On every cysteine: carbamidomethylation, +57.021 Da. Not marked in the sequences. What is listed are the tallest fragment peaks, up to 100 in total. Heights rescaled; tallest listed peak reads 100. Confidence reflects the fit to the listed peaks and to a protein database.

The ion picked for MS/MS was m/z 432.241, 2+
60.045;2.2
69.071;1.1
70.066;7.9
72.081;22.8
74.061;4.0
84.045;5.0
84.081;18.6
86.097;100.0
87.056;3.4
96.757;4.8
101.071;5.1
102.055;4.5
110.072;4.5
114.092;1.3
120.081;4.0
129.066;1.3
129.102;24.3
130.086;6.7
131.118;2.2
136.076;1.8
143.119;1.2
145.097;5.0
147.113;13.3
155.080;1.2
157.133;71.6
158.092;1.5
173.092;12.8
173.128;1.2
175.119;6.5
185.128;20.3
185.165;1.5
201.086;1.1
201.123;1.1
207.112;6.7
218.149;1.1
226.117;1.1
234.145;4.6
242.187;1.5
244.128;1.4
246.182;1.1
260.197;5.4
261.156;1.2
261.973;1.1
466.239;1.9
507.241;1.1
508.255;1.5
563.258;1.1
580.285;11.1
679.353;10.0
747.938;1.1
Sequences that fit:
1. AIVNQYR (0.90)
Elemental formula: C38H62N12O11 | Calculated mass: 862.4661 Da | Matched intensity: 63% | Backbone bonds with an ion: 4 of 6 | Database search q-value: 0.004 | Source protein: Peptidase M16 N-terminal domain-containing protein (TRIADDRAFT_53663, B3RPU3) | Protein positions: 458-464 | Observed mass: 862.467 Da
Assigned peaks: 175.119: y1 +R, 466.239: y3 +QY, 580.285: y4 +N, 679.353: y5 +V, 185.128: b2 +AI, 158.092: y1-NH3, 563.258: y4-NH3, 157.133: a2, 72.081: imm V, 84.045: imm Q-NH3, 86.097: imm L/I, 87.056: imm N, 101.071: imm Q, 136.076: imm Y

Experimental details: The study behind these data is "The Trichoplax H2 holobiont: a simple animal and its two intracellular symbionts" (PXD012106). Species: Trichoplax sp. H2. Sample details: material: whole animals. Peptides were produced with trypsin as the protease. Acquisition details: instrument Q Exactive, fragmentation HCD.